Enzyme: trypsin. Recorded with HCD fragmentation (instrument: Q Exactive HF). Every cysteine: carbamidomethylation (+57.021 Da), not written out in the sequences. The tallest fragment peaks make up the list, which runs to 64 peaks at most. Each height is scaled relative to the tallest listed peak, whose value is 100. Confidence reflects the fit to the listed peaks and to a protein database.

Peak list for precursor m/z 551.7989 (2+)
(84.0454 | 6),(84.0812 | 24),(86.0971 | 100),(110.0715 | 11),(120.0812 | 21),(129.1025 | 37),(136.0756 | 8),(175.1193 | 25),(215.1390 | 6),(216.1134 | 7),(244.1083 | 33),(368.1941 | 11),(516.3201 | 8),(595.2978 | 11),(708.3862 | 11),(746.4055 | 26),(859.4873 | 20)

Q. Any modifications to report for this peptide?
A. No, there is none to report.

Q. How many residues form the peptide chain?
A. 9 residues.

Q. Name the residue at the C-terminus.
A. Arginine, written R.

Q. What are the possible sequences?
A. GWITEDLIR (prob. 0.99)

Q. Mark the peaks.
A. {"84.05": "immonium E-H2O", "86.10": "immonium L/I", "175.12": "y1", "215.14": "int(IT)", "216.11": "a2", "244.11": "b2", "516.32": "y4", "746.41": "y6", "859.49": "y7"}

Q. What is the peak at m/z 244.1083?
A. The identity of the m/z 244.1083 peak is b2: the first 2 residues (GW), charge 1+.

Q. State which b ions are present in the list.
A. b2.

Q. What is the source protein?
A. Dynein axonemal assembly factor 11 (DNAAF11, Q86X45), residues 2 to 10.

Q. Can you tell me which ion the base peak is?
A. m/z 86.0971, ion immonium L/I, the immonium ion of leucine or isoleucine.